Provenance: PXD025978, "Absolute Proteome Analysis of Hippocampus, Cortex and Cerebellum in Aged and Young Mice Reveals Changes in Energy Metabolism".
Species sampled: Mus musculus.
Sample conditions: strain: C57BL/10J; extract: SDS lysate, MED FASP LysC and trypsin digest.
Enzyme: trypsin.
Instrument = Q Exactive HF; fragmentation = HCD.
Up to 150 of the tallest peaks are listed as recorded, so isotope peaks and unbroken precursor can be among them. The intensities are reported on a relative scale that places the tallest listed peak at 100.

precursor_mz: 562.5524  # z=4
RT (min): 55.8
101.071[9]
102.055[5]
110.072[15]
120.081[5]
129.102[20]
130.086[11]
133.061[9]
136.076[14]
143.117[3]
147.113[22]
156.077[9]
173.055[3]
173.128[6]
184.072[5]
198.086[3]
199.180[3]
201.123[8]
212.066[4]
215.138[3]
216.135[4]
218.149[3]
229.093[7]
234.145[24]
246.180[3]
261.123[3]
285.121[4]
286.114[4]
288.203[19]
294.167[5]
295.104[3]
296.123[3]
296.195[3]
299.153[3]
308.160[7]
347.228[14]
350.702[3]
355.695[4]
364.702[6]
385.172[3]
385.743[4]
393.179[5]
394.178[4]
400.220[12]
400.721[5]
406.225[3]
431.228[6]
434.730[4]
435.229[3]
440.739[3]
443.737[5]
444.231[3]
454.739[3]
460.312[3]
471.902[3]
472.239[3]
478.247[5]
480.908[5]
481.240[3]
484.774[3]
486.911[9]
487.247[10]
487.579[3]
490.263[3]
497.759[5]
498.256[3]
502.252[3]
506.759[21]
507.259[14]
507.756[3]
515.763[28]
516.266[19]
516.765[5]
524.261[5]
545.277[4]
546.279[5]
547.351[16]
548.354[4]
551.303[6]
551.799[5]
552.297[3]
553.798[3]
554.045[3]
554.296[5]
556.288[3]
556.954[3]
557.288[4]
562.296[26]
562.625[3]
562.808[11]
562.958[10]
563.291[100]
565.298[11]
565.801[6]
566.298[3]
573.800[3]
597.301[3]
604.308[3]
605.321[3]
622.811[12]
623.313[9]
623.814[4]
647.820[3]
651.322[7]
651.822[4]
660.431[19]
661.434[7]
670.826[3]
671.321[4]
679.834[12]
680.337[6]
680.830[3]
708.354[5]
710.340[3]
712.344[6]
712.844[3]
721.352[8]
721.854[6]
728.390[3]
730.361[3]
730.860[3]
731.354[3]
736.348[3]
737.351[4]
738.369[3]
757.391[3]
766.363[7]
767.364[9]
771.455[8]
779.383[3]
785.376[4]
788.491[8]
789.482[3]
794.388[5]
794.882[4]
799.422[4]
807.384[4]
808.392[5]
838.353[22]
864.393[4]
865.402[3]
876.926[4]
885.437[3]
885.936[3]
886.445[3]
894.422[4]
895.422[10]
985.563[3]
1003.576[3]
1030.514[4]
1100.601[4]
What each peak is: b10++ at 515.763; y2+ at 234.145; y1+ at 147.113; b10-H2O++ at 506.759; y1-H2O+ at 129.102; b10++ iso1 at 516.266; y6+ at 660.431; y5+ at 547.351; immonium H at 110.072; b10-H2O++ iso1 at 507.259; y3+ at 347.228; b12++ at 622.811; b7++ at 400.220; b14++ at 679.834; y1-NH3+ at 130.086; b11++ at 565.298; b9++ at 487.247; b12++ iso1 at 623.313; immonium Q at 101.071; b15-H2O++ at 721.352; y7+ at 788.491; y7-NH3+ at 771.455; int SL at 201.123; b5++ at 308.160; y6+ iso1 at 661.434; b13++ at 651.322; b3+ at 431.228; b14++ iso1 at 680.337; b11++ iso1 at 565.801; b6++ at 364.702; b15-H2O++ iso1 at 721.854; int SL-CO at 173.128; b2+ at 294.167; b9-H2O++ at 478.247; b10++ iso2 at 516.765; b7++ iso1 at 400.721; b8++ at 443.737; b16++ at 794.388; y7-H2O++ at 385.743; y5+ iso1 at 548.354; y2-H2O+ at 216.135; b10+ at 1030.514; b8-H2O++ at 434.730; b14-NH3++ at 671.321; y11-H2O+ at 1100.601; b12++ iso2 at 623.814; b16-H2O++ at 785.376; b13++ iso1 at 651.822; b6-H2O++ at 355.695; y4+ at 460.312; b15++ iso1 at 730.860; b18-H2O++ at 885.437; b15++ at 730.361; int N[+0.9840]G at 173.055; b6+ at 728.390; b5-H2O++ at 299.153; y10-H2O+ at 985.563; b11++ iso2 at 566.298; b8-H2O++ iso1 at 435.229; b11-H2O++ at 556.288; b14-H2O++ at 670.826; b18-H2O++ iso1 at 885.936; b18-H2O++ iso2 at 886.445; b10-H2O++ iso2 at 507.756; y10+ at 1003.576; b5-H2O+ at 597.301
Best match: HRHPSLASSGVN[+0.9840]GGTQLSILSK
Confidence: 0.99
Next best: none in contention
Molecular formula: C95H159N31O32
Share of listed intensity explained: 50%
Bond coverage: 19 of 21
Precursor neutral mass: 2246.180 Da
Order not fixed by the main ion series: H1-R2, P4-S5